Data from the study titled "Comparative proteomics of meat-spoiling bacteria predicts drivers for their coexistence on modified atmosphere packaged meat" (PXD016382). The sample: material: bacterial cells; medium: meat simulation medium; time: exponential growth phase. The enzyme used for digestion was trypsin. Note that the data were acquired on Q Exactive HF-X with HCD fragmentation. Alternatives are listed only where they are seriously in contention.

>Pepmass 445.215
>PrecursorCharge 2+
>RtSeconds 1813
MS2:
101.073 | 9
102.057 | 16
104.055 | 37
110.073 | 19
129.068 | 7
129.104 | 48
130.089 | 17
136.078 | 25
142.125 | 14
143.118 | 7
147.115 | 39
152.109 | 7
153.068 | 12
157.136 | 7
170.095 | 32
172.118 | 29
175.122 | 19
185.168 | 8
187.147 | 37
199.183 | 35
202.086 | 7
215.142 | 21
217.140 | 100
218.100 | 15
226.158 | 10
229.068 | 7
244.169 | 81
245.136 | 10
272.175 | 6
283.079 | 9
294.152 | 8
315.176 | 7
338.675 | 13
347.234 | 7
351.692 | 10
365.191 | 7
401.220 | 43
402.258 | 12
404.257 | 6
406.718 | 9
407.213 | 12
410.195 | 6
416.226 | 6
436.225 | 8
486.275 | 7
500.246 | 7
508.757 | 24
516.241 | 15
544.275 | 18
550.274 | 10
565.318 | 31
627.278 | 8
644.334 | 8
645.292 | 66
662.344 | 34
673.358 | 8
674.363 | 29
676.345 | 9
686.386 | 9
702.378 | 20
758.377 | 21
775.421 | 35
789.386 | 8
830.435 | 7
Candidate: MIEDERP (prob. 95%)
Molecular formula: C36H60N10O14S
Calculated mass: 888.4011 Da
Cleavages seen: 4 of 6
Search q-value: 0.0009
Protein's organism: Brochothrix thermosphacta
Stretches of unproven order: E3-D4, R6-P7
Peaks accounted for: y2+ = 272.175, y3+ = 401.220, y5+ = 645.292, y6+ = 758.377, b2+ = 245.136, y5-H2O+ = 627.278, a2+ = 217.140, imm E = 102.057, imm M = 104.055